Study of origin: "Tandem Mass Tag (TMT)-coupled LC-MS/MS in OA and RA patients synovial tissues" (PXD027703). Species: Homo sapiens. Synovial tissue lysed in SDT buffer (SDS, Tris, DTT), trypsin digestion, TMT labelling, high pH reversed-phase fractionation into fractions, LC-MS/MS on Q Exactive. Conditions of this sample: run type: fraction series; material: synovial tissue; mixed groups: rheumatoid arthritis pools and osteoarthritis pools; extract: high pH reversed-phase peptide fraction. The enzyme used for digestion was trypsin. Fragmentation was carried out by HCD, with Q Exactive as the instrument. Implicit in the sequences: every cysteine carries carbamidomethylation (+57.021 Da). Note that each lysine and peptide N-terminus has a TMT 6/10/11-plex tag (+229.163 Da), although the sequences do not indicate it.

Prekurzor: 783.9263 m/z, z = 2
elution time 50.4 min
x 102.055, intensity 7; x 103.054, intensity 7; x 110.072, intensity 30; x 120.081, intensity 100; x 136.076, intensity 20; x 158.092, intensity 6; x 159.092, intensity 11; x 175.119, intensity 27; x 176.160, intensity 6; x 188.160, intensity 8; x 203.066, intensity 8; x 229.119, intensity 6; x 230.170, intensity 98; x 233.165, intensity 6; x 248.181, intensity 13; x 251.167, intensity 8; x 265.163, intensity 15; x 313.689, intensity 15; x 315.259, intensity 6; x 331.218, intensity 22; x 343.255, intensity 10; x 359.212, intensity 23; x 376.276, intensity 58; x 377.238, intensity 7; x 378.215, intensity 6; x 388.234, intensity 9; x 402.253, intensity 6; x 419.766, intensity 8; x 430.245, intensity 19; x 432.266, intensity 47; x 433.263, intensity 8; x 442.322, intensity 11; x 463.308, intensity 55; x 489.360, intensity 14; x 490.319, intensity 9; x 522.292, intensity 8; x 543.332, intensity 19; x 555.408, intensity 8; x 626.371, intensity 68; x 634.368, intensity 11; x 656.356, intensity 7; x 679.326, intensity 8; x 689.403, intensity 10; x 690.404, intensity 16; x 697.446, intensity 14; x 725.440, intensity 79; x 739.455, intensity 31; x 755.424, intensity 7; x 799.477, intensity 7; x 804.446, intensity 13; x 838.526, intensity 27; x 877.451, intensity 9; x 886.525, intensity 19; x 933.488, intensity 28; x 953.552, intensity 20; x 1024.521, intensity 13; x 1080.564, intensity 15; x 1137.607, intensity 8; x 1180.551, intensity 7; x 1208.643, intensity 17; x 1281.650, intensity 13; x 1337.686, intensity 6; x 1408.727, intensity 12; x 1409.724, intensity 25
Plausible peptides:
- EALFNEFVAAAR - 99%
Elemental formula: C69[13C]4H112N17[15N]O20; Theoretical neutral mass: 1565.8405 Da; Precursor mass error: -1.6 ppm; Matched intensity: 36%; Backbone bonds with an ion: 9 of 11; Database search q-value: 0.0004; Source protein: Transcription elongation regulator 1 (TCERG1, O14776); Measured neutral mass: 1565.838 Da
Peak annotations: 102.06 immonium E, 120.08 immonium F, 158.09 y1-NH3, 175.12 y1, 230.17 intact tag, 331.22 a1, 359.21 b1, 388.23 y4, 402.25 a2, 543.33 b3, 634.37 y6, 690.40 b4, 804.45 b5, 877.45 y8, 933.49 b6, 1024.52 y9, 1080.56 b7, 1137.61 y10, 1208.64 y11